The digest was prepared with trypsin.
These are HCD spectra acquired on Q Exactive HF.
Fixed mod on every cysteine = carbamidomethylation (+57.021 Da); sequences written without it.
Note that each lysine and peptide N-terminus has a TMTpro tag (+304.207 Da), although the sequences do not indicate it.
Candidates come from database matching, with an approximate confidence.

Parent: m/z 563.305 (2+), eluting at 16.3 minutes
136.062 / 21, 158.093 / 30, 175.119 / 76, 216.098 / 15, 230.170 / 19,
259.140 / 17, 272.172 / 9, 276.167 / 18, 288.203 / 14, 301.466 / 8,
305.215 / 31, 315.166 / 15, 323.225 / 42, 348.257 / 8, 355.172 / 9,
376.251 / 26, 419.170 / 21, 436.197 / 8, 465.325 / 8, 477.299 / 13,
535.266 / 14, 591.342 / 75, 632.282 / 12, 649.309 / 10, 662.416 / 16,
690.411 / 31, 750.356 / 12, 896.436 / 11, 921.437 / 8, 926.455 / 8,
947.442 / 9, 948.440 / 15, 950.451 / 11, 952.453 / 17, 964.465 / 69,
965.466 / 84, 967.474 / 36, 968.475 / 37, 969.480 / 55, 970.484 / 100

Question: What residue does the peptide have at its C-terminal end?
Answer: R, arginine.

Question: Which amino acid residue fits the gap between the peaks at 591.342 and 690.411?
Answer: The residue matching the gap of 99.069 is valine (V), residue mass 99.068.

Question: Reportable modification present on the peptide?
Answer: The answer is no.

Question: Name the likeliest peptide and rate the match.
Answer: ATNVCTR (confident, 99%)

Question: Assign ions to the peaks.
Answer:
- y1-NH3, 158.093
- y1, 175.119
- y2-NH3, 259.140
- y2, 276.167
- whole tag, 305.215
- internal TNV, 315.166
- a1, 348.257
- b1, 376.251
- y3-NH3, 419.170
- y3, 436.197
- b2, 477.299
- y4, 535.266
- b3, 591.342
- y5-NH3, 632.282
- y5, 649.309
- a4, 662.416
- b4, 690.411
- y6, 750.356

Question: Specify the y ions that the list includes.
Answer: y1, y2, y3, y4, y5 and y6.

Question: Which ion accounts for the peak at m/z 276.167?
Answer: The ion y2 gives the peak at m/z 276.167; it corresponds to the last 2 residues (TR), charge 1+.

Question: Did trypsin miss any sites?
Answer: Missed cleavages: none.